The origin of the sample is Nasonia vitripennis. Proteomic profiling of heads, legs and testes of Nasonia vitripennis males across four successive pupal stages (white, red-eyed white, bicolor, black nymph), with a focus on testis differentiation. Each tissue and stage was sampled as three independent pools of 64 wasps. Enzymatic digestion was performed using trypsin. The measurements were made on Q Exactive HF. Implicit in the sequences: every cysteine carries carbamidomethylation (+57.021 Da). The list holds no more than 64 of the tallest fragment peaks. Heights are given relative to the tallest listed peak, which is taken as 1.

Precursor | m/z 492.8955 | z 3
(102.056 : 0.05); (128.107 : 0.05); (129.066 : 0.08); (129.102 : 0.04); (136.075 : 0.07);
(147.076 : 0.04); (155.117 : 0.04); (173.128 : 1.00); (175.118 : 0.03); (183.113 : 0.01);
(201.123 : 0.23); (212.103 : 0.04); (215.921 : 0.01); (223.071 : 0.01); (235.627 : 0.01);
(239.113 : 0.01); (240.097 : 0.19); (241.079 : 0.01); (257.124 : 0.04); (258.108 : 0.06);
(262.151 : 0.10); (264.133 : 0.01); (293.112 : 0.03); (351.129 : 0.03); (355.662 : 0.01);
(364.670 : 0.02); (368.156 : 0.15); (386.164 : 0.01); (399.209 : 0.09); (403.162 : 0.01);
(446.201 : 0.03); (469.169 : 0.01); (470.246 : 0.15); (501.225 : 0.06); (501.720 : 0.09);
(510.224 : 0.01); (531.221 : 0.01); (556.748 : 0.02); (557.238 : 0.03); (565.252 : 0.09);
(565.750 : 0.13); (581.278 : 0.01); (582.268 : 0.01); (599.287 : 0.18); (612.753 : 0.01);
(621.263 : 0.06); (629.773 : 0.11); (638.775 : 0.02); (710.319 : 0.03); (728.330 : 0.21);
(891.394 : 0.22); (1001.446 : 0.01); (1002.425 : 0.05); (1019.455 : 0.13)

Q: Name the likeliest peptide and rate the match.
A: TVEQQYEEAHSR, 0.99

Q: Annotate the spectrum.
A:
173.128 → a2
201.123 → b2
891.394 → y7
728.330 → y6
240.097 → int EQ-H2O
599.287 → y5
368.156 → int EQQ-H2O
470.246 → y4
1019.455 → y8
565.750 → y9-NH3++
629.773 → y10-H2O++
262.151 → y2
501.720 → y8-NH3++
399.209 → y3
565.252 → y9-H2O++
136.075 → imm Y
501.225 → y8-H2O++
258.108 → int EQ
1002.425 → y8-NH3
102.056 → imm E
257.124 → int QQ
175.118 → y1
446.201 → y7++
710.319 → y6-H2O
293.112 → int YE
638.775 → y10++
364.670 → y6++
1001.446 → y8-H2O
355.662 → y6-H2O++
386.164 → int EQQ
581.278 → y5-H2O
183.113 → b2-H2O
510.224 → y8++
235.627 → y4++

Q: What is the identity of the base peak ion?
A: The ion observed at m/z 173.128 is a2. It represents the first 2 residues (TV), charge 1+, minus CO.